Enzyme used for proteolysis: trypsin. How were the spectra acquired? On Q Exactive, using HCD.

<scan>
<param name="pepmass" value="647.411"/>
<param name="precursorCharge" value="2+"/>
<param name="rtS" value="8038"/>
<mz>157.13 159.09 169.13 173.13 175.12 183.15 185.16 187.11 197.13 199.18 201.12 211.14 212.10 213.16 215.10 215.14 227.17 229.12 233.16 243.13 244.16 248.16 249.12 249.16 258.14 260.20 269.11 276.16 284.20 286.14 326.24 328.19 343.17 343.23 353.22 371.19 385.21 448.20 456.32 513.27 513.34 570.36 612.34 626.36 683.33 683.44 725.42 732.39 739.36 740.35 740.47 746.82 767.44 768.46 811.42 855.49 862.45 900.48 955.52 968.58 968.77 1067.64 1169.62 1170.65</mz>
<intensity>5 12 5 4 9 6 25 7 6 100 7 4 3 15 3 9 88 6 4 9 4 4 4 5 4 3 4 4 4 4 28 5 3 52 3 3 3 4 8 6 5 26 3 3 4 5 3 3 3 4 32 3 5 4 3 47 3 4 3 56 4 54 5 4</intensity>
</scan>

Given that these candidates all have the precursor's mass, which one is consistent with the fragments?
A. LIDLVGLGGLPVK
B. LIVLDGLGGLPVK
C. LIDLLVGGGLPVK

Option B: LIVLDGLGGLPVK.

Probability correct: 99%
Fragment assignments: internal PV-CO 169.13; internal LP-CO 183.15; internal IV-CO 185.16; internal PV 197.13; a2 199.18; internal LD-CO 201.12; internal LP 211.14; internal IV 213.16; b2 227.17; internal LD 229.12; internal LDG 286.14; b3 326.24; internal VLD 328.19; y3 343.23; internal VLDG 385.21; y4 456.32; y5 513.34; y6 570.36; y7 683.44; y8 740.47; y9 855.49; y10 968.58; y11 1067.64